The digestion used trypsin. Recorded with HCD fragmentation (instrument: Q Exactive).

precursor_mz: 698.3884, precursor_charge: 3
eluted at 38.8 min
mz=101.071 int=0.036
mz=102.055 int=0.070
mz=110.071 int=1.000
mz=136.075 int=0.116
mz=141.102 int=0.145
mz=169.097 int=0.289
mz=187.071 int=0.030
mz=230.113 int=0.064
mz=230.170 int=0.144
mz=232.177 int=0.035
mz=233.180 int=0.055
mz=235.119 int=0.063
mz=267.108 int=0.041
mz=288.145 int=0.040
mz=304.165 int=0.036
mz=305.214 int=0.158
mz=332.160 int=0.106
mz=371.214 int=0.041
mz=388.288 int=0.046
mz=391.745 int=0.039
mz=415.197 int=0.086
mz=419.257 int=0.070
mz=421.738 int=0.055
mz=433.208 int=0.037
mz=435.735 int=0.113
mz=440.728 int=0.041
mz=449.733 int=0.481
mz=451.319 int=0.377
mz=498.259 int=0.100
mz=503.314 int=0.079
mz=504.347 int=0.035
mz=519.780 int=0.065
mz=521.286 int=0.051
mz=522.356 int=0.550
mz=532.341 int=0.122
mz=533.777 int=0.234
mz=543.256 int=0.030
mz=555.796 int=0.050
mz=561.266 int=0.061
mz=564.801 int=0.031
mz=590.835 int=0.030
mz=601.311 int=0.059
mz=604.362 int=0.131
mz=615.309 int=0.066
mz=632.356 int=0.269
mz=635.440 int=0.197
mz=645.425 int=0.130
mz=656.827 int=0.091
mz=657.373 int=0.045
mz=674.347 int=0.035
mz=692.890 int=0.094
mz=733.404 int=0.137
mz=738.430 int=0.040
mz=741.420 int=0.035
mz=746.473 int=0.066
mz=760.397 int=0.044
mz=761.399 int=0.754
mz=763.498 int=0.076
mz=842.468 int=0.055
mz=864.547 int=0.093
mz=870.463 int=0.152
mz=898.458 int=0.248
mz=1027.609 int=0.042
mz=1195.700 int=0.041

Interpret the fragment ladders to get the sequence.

Precursor (3+) at m/z 698.3884: neutral mass 2092.143 Da.

The y-ion series, read from the C-terminus, with a start of 19.018 (water plus a proton):
y1 451.319: +432.301 = K(+304.21)
y2 522.356: +71.037 = A
y3 635.440: +113.084 = L/I
y4 763.498: +128.058 = Q
y5 864.547: +101.049 = T
y6 1027.609: +163.062 = Y
y8 1195.700: +168.091 = a gap that fits A + P (order open)
Intact peptide (MH+) less the final y ion: 897.45 = unidentified residues

We read the b series from the N-terminus, starting from a proton (1.007):
b2 503.314: +502.307 = a gap that fits P + T, after taking off the terminal +304.21 (order open)
b3 632.356: +129.042 = E
b4 761.399: +129.043 = E
b5 898.458: +137.059 = H

These singly charged ions give only part of the sequence: <gap 502.307>EEH<gap 168.091>YTQLAK(+304.21). L stands for leucine or isoleucine, which have the same mass.

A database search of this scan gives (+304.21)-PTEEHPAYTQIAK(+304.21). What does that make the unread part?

- (+304.21)-PT: calculated 502.308, observed 502.307
- PA: calculated 168.090, observed 168.091
Calculated mass 2092.145 Da; observed 2092.143 Da.

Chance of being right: 99%
Ions assigned: 101.07 is imm Q, 102.06 is imm E, 110.07 is imm H, 136.08 is imm Y, 141.10 is int(PA-CO), 169.10 is int(PA), 230.11 is int(TQ), 235.12 is int(HP), 267.11 is int(EH), 305.21 is intact tag, 332.16 is int(PAY), 433.21 is int(PAYT), 440.73 is b5-H2O++, 449.73 is b5++, 451.32 is y1, 498.26 is b6++, 503.31 is b2, 504.35 is y2-H2O, 522.36 is y2, 533.78 is b7++, 561.27 is int(PAYTQ), 604.36 is a3, 615.31 is b8++, 632.36 is b3, 635.44 is y3, 656.83 is b9-H2O++, 674.35 is int(PAYTQI), 733.40 is a4, 746.47 is y4-NH3, 761.40 is b4, 763.50 is y4, 864.55 is y5, 870.46 is a5, 898.46 is b5, 1027.61 is y6, 1195.70 is y8